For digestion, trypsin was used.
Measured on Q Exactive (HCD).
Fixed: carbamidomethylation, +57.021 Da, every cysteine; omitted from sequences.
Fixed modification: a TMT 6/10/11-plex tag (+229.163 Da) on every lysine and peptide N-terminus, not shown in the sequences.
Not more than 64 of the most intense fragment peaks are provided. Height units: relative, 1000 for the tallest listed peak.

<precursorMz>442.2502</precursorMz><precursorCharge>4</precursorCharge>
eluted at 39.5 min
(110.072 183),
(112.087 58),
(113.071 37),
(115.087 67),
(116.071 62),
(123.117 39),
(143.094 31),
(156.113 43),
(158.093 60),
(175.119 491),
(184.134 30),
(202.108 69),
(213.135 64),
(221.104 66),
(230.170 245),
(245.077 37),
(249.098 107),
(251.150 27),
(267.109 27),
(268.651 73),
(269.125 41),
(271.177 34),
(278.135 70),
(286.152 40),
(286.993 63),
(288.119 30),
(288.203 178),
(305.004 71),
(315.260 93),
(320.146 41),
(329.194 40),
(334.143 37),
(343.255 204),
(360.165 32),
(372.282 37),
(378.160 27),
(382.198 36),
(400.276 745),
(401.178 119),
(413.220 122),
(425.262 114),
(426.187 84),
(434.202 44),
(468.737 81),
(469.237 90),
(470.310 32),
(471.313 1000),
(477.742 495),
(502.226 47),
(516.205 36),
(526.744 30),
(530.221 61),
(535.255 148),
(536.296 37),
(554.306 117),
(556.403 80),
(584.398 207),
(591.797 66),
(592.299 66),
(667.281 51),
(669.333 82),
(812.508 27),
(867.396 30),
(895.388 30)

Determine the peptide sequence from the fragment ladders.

The neutral mass of the precursor (m/z 442.2502, 4+) is 1764.972 Da.

Reading the y ions from the C-terminus, with water plus a proton (19.018) as the start:
y1 175.119: +156.101 = R
y2 288.203: +113.084 = L/I
y3 425.262: +137.059 = H
y4 554.306: +129.044 = E
y5 669.333: +115.027 = D
From the last y ion to the intact peptide (MH+): 1096.65 = residues not identified by this step

Stepping through the b ions from the N-terminus, beginning from a proton (1.007):
b1 343.255: +342.248 = L/I with the terminal +229.16
b2 400.276: +57.021 = G
b3 471.313: +71.037 = A
b4 584.398: +113.085 = L/I
b6 812.508: +228.110 = a gap that fits D + L/I, or E + V, or M + P (order open)

b 812.508 plus y 669.333 differs from the neutral mass plus two protons by 285.15 = a gap that fits E + R, or V + W (order open)

These steps get as far as LGAL<228.110><285.15>DEHLR, leaving the gaps open. L stands for leucine or isoleucine, which have the same mass.

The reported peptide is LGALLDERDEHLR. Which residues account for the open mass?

- LD: calculated 228.111, observed 228.110
- ER: calculated 285.144, observed 285.15
The peptide's calculated mass is 1764.969 Da.

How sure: 99%
Assignments:
- 471.313: b(3)
- 400.276: b(2)
- 477.742: y(7) 2+
- 175.119: y(1)
- 230.170: whole tag
- 584.398: b(4)
- 343.255: b(1)
- 110.072: Imm-H
- 288.203: y(2)
- 535.255: y(8) 2+
- 413.220: y(6) 2+
- 401.178: internal DER
- 554.306: y(4)
- 425.262: y(3)
- 249.098: internal EH-H2O
- 315.260: a(1)
- 469.237: y(7)-H2O 2+ isotope
- 669.333: y(5)
- 468.737: y(7)-H2O 2+
- 556.403: a(4)
- 268.651: y(4)-H2O 2+
- 592.299: y(9) 2+ isotope
- 591.797: y(9) 2+
- 213.135: y(3) 2+
- 530.221: internal ERDE
- 158.093: y(1)-NH3
- 112.087: Imm-R-NH3
- 286.152: internal ER
- 245.077: internal DE
- 372.282: a(2)
- 536.296: y(4)-H2O
- 516.205: internal DERD
- 271.177: y(2)-NH3
- 526.744: y(8)-NH3 2+
- 812.508: b(6)
- 267.109: internal EH
- 251.150: internal HL